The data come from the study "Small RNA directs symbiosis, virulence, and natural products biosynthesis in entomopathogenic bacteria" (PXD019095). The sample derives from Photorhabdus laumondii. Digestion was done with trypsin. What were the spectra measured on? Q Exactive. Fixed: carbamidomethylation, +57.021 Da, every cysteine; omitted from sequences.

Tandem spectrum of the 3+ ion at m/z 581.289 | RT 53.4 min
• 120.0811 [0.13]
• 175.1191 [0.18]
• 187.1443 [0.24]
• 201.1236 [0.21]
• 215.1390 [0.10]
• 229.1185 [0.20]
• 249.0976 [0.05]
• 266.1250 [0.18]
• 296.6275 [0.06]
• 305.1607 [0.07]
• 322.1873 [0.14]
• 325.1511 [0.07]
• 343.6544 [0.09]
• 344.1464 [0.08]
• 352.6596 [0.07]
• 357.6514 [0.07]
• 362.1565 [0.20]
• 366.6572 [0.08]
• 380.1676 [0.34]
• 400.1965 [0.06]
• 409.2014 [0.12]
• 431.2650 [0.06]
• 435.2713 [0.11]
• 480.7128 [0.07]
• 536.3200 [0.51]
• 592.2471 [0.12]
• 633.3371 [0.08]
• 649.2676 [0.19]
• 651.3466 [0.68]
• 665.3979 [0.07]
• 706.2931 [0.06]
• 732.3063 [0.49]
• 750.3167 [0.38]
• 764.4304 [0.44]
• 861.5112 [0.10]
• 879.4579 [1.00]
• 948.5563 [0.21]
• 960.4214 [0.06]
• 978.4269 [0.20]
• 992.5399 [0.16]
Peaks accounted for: 175.12 (y1+ +R), 322.19 (y2+ +F), 435.27 (y3+ +L), 536.32 (y4+ +T), 651.35 (y5+ +D), 764.43 (y6+ +L), 879.46 (y7+ +D), 992.54 (y8+ +I), 266.13 (b2+ +HQ), 380.17 (b3+ +N), 592.25 (b5+ +PD), 296.63 (b5++), 649.27 (b6+ +G), 750.32 (b7+ +T), 978.43 (b9+ +ID), 305.16 (y2-NH3+), 249.10 (b2-NH3+), 362.16 (b3-H2O+), 732.31 (b7-H2O+), 366.66 (b7-H2O++), 960.42 (b9-H2O+), 480.71 (b9-H2O++), 187.14 (internal TI-CO), 201.12 (internal ID-CO), 215.14 (internal TI), 229.12 (internal ID), 344.15 (internal DLD), 120.08 (F immonium)
Rank 1: HQNPDGTIDLDTLFR (prob. 0.99)
PTMs: none | Molecular formula: C75H116N22O26 | Explained intensity: 86% | Bonds covered: 12 of 14 | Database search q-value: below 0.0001 | Protein match: 5-methyltetrahydropteroyltriglutamate--homocysteine methyltransferase (metE, Q7MZ74) | Residues whose order the peaks leave open: H1-Q2, P4-D5